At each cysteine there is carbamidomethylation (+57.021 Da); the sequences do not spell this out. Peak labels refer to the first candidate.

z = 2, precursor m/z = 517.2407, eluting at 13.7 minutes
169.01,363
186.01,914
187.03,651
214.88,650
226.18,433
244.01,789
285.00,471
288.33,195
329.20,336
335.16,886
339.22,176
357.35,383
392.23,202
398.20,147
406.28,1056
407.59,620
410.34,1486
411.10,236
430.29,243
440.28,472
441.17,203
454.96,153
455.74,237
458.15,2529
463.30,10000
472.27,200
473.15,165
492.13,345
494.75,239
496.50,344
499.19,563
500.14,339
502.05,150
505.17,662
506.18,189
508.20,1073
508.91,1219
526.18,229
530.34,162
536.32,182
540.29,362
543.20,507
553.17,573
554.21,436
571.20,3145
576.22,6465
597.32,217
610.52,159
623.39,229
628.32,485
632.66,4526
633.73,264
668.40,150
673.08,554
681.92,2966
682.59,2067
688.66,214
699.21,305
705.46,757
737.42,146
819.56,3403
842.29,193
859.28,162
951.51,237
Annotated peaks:
- 335.16: y2+ +CR
- 406.28: y3+ +A
- 463.30: y4+ +G
- 576.22: y5+ +I
- 705.46: y6+ +E
- 819.56: y7+ +N
- 410.34: y7++
- 329.20: b3+ +DVN
- 458.15: b4+ +E
- 571.20: b5+ +I
- 628.32: b6+ +G
- 699.21: b7+ +A
- 440.28: b4-H2O+
- 553.17: b5-H2O+
- 508.20: precursor-H2O++
Plausible peptides:
  DVNEIGACR: 99%
Precursor error: +1.0 ppm
Backbone bonds with an ion: 6 of 8
Precursor neutral mass: 1032.467 Da
Order not shown by the fragments: D1-V2, C8-R9

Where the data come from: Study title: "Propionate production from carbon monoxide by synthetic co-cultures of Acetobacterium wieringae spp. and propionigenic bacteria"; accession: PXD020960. Species in the dataset: Acetobacterium wieringae and Anaerotignum neopropionicum DSM 3847. Sample details: strain: Acetobacterium wieringae strain JM + Anaerotignum neopropionicum DSM 3847; material: cell pellet; treatment: carbon monoxide with 20 mM acetate; medium: basal medium with 1 mM formate, 0.1 g/L yeast extract, 20 mM acetate, CO/N2/CO2 (50:30:20) headspace; time: day 4; extract: SDS lysate, in-gel trypsin digest; fraction: gel slice 2. Cleavage enzyme: trypsin. Instrument and fragmentation method: LTQ Orbitrap, CID. Fragments were measured at unit resolution, so match them within 0.5 m/z.